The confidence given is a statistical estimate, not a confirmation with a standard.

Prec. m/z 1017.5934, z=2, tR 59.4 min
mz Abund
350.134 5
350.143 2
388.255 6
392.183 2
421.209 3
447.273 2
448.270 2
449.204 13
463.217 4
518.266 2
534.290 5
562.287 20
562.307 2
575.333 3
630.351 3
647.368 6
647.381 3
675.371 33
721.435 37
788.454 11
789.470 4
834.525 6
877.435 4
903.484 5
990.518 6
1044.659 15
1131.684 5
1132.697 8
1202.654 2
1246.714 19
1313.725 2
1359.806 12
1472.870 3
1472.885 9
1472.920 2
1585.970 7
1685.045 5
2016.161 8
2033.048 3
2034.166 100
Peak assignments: 350.134 (b(3)) | 388.255 (y(3)) | 392.183 (internal YEV) | 421.209 (a(4)) | 447.273 (internal IPHV) | 449.204 (b(4)) | 534.290 (a(5)) | 562.287 (b(5)) | 575.333 (internal PHVIQ) | 647.381 (a(6)) | 675.371 (b(6)) | 721.435 (y(6)) | 788.454 (b(7)) | 834.525 (y(7)) | 903.484 (b(8)) | 990.518 (b(9)) | 1044.659 (y(9)) | 1131.684 (y(10)) | 1246.714 (y(11)) | 1313.725 (b(12)) | 1359.806 (y(12)) | 1472.885 (y(13)) | 1585.970 (y(14)) | 1685.045 (y(15)) | 2034.166 (p)
Leading candidate: GYEVLLLDSPIIPHVIQK
Reliability: confident, 99%
Next best: none in contention
Mods: none
Theoretical neutral mass: 2033.1561 Da
Error: +7.9 ppm
Share of listed intensity explained: 86%
Bonds covered: 10 of 17
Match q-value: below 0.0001
Protein match: Chaperone protein HtpG (htpG, A0A3M7TIL3)
Species: Chryseobacterium nematophagum
Order taken from the database: G1-E3, P10-I11, P13-V15, I16-K18

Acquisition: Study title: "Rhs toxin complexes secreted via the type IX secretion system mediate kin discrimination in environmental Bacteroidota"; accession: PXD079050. Sample: Chryseobacterium nematophagum. The sample: material: culture supernatant (secreted proteins); genotype: wild type; time: overnight culture; extract: TCA precipitation. Digested with trypsin. Spectra were acquired on timsTOF HT.